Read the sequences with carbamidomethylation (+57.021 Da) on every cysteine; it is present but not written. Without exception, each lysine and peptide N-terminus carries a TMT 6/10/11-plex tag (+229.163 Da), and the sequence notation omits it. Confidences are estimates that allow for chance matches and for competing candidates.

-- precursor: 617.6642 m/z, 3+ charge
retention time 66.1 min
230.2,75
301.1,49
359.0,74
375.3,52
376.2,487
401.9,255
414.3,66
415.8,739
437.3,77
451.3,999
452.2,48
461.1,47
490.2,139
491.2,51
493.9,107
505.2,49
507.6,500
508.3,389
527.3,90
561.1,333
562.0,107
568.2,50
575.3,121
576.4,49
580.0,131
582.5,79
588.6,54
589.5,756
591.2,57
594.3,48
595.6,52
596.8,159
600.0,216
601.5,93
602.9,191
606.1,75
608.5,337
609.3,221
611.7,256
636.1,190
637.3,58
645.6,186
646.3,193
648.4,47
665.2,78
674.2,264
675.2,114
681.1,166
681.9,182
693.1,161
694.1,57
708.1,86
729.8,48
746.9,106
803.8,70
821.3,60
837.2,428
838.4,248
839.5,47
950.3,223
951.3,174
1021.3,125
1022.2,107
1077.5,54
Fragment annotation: 359.0 [y3 +LAR], 490.2 [y4 +M], 561.1 [y5 +A], 674.2 [y6 +L], 837.2 [y7 +Y], 950.3 [y8 +L], 1021.3 [y9 +A], 608.5 [y11(2+) +GH], 729.8 [y13(2+) +NE], 636.1 [b3 +YNE], 693.1 [b4 +G], 415.8 [b5(2+) +H], 451.3 [b6(2+) +A], 507.6 [b7(2+) +L], 589.5 [b8(2+) +Y], 646.3 [b9(2+) +L], 681.1 [b10(2+) +A], 746.9 [b11(2+) +M], 580.0 [y10(2+) or b8-H2O(2+)], 611.7 [precursor-H2O(3+)], 491.2 [y4 isotope], 562.0 [y5 isotope], 637.3 [b3 isotope], 694.1 [b4 isotope], 838.4 [y7 isotope]
Proposed peptides:
- YNEGHALYLAMLAR (99%)
Mods: only the fixed ones | Formula: C81[13C]4H132N21[15N]O22S | Precursor mass error: -0.2 ppm | Matched intensity: 60% | Protein: Ras-specific guanine nucleotide-releasing factor 2 (Rasgrf2, P70392) | Species: Mus musculus | Observed mass: 1849.971 Da | Residues whose order the peaks leave open: N2-E3, L12-R14

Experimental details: Sample species: Mus musculus. The proteins underwent trypsin digestion. The fragmentation method was CID. Fragments were measured at unit resolution, so match them within 0.5 m/z.